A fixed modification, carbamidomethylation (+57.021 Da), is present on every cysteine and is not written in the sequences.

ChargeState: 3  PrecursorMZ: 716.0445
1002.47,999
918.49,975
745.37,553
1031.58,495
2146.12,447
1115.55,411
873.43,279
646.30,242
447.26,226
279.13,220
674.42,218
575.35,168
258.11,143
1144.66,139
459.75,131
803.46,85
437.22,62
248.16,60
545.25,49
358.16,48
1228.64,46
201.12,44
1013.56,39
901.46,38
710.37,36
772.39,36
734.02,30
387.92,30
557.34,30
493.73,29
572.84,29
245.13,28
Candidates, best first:
- QREMTVQELIDEVKAQTK	probable
Elemental formula: C90H156N26O32S
Intensity explained: 94%
Backbone bonds with an ion: 12 of 17
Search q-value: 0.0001
Protein match: Threonine--tRNA ligase (thrS, A0A060HL75)
Location: 595-612
Protein's organism: Nitrososphaera viennensis
Interpreted peaks: 201.12 = int TV | 248.16 = y2 | 258.11 = int QE | 358.16 = int IDE | 437.22 = b7 2+ | 447.26 = y4 | 459.75 = y8 2+ | 545.25 = b4 | 557.34 = y5-H2O | 572.84 = y10 2+ | 575.35 = y5 | 646.30 = b5 | 674.42 = y6 | 710.37 = precursor-NH3 3+ | 745.37 = b6 | 803.46 = y7 | 873.43 = b7 | 901.46 = y8-NH3 | 918.49 = y8 | 1002.47 = b8 | 1013.56 = y9-H2O | 1031.58 = y9 | 1115.55 = b9 | 1144.66 = y10 | 1228.64 = b10 | 2146.12 = precursor

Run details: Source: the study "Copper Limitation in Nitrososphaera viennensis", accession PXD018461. The sample derives from Nitrososphaera viennensis EN76. The study examines how the soil ammonia-oxidizing archaeon Nitrososphaera viennensis responds to copper limitation induced by the chelator TETA. Transcriptomics compared copper-limited and copper-replete cultures. Proteomics covered only two copper-limited cultures harvested on day 13, with no control proteomes. The sample: strain: EN76; material: cells; treatment: copper limitation (TETA chelator); time: 13 days; extract: TRIzol protein extract. Proteolytic enzyme: trypsin. The experiment used Q Exactive Plus as its mass spectrometer. Note that fragments of known charge are reported as if singly charged.